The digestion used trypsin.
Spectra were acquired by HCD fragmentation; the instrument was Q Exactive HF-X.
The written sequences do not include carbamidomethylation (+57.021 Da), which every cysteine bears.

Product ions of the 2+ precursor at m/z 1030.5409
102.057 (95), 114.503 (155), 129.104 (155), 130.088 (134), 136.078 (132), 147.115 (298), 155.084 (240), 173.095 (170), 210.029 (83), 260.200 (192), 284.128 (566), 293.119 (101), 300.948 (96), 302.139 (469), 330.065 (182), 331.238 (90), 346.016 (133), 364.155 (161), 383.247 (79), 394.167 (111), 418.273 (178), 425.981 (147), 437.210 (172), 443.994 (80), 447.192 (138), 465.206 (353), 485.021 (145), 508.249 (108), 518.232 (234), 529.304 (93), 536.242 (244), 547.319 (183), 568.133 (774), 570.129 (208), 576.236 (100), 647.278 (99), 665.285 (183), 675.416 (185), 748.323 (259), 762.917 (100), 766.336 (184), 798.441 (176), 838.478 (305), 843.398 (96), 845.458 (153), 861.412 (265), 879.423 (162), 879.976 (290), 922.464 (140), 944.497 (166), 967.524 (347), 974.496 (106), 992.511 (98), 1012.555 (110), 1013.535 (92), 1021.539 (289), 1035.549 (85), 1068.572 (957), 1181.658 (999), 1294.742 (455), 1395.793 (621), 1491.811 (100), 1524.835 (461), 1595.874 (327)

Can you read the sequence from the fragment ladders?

The precursor has m/z 1030.5409 and charge 2+, which gives a neutral mass of 2059.067 Da.

Stepping through the y ions from the C-terminus, beginning from water plus a proton (19.018):
y1 147.115: +128.097 = K
y2 260.200: +113.085 = L/I
y3 331.238: +71.038 = A
y4 418.273: +87.035 = S
y5 547.319: +129.046 = E
y6 675.416: +128.097 = K
y7 838.478: +163.062 = Y
y8 967.524: +129.046 = E
y9 1068.572: +101.048 = T
y10 1181.658: +113.086 = L/I
y11 1294.742: +113.084 = L/I
y12 1395.793: +101.051 = T
y13 1524.835: +129.042 = E
y14 1595.874: +71.039 = A
The gap from the last y ion to the whole peptide (MH+) is 464.20, which corresponds to unidentified residues

We read the b series from the N-terminus, starting from a proton (1.007):
b2 173.095: +172.088 = a gap that fits A + T (order open)
b3 302.139: +129.044 = E
b4 465.206: +163.067 = Y
b5 536.242: +71.036 = A
b6 665.285: +129.043 = E
b7 766.336: +101.051 = T
b8 879.423: +113.087 = L/I
b9 992.511: +113.088 = L/I

Reading, N- to C-terminus: <gap 172.088>EYAETLLTEYKESALK (unresolved stretches are given as masses). Any L could be I.

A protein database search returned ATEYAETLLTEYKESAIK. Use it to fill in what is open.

AT accounts for the 172.088 gap (calc. 172.085).
The peptide's calculated mass is 2059.036 Da.

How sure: 0.99
Peak annotations:
ion	m/z
imm. E	102.057
y1-H2O	129.104
y1-NH3	130.088
imm. Y	136.078
y1	147.115
b2-H2O	155.084
b2	173.095
y2	260.200
b3-H2O	284.128
internal EY	293.119
b3	302.139
y3	331.238
internal EYA	364.155
internal TEY	394.167
y4	418.273
a4	437.210
b4-H2O	447.192
b4	465.206
a5	508.249
b5-H2O	518.232
y5-H2O	529.304
b5	536.242
y5	547.319
b6-H2O	647.278
b6	665.285
y6	675.416
b7-H2O	748.323
y13²⁺	762.917
b7	766.336
y14²⁺	798.441
y7	838.478
b8-H2O	861.412
b8	879.423
y15²⁺	879.976
y16²⁺	944.497
y8	967.524
b9-H2O	974.496
b9	992.511
precursor-H2O²⁺	1021.539
y9	1068.572
y10	1181.658
y11	1294.742
y12	1395.793
y13	1524.835
y14	1595.874